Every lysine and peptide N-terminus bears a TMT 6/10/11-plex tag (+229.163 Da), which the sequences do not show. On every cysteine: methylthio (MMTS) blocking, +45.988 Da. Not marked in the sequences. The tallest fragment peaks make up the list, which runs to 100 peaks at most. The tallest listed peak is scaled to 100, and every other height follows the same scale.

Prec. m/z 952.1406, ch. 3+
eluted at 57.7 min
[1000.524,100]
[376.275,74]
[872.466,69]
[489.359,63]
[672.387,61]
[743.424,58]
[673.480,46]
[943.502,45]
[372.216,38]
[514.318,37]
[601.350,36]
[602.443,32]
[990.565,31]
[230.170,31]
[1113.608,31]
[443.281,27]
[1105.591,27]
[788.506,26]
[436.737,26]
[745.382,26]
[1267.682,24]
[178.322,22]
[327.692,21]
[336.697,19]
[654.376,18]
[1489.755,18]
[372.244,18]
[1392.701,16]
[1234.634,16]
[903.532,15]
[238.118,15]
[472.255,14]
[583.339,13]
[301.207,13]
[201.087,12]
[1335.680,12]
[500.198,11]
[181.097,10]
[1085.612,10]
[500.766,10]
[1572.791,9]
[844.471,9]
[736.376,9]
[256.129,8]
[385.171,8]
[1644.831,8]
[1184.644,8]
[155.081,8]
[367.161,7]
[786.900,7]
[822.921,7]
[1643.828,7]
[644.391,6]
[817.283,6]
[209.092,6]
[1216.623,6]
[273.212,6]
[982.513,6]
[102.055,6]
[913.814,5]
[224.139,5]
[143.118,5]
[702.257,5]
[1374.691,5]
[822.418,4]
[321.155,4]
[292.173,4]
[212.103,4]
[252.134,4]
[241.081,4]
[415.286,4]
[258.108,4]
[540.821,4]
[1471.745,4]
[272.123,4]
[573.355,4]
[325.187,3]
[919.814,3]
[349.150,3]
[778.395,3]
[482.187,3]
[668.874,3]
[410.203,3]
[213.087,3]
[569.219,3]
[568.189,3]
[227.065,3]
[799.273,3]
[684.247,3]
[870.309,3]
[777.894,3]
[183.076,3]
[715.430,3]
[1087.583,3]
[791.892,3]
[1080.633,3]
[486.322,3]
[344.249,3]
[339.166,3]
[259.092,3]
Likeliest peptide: AAAASAAEAGIAT[Phospho]PGTEDSDDALLK - very high, 99%
Modified residues: phosphorylation on T13; Precursor error: -1.8 ppm; Intensity explained: 81%; Protein: 26S proteasome non-ATPase regulatory subunit 4 (Psmd4, O35226); Order taken from the database: none
Peak labels:
102.055 → imm. E
155.081 → internal PG
183.076 → internal AE-H2O
201.087 → internal AE
230.170 → tag ion
238.118 → internal PGT-H2O
256.129 → internal PGT
258.108 → internal EAG
272.123 → internal AAE
273.212 → a_1
301.207 → b_1
344.249 → a_2
372.244 → b_2
376.275 → y_1
385.171 → internal PGTE
415.286 → a_3
443.281 → b_3
486.322 → a_4
489.359 → y_2
500.198 → internal PGTED
514.318 → b_4
573.355 → a_5
583.339 → b_5-H2O
601.350 → b_5
602.443 → y_3
644.391 → a_6
654.376 → b_6-H2O
672.387 → b_6
673.480 → y_4
715.430 → a_7
736.376 → y_12-H2O(2+)
743.424 → b_7
745.382 → y_12(2+)
786.900 → y_13-H3PO4(2+)
788.506 → y_5
822.418 → y_14-H3PO4(2+)
822.921 → y_14-H3PO4(2+) M+1
844.471 → a_8
872.466 → b_8
903.532 → y_6
943.502 → b_9
982.513 → b_10-H2O
990.565 → y_7
1000.524 → b_10
1085.612 → a_11
1087.583 → y_8-H2O
1105.591 → y_8
1113.608 → b_11
1184.644 → b_12
1216.623 → y_9-H2O
1234.634 → y_9
1267.682 → b_13-H3PO4
1335.680 → y_10
1374.691 → y_11-H2O
1392.701 → y_11
1471.745 → y_12-H2O
1489.755 → y_12
1572.791 → y_13-H3PO4
1643.828 → y_14-H3PO4
1644.831 → y_14-H3PO4 M+1

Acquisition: Sample origin: Mus musculus. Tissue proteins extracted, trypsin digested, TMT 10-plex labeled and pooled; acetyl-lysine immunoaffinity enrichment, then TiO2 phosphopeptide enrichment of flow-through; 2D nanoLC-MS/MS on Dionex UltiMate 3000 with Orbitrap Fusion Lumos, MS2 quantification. The sample: strain: C57BL/6J; material: quadriceps muscle; extract: TiO2 phosphopeptide enrichment (acetyl-lysine flow-through); sex: female; mixed groups: young, aged, aged + Corylin, pooled reference. The peptides come from proteins digested with trypsin. Analysis was carried out on Orbitrap Fusion Lumos.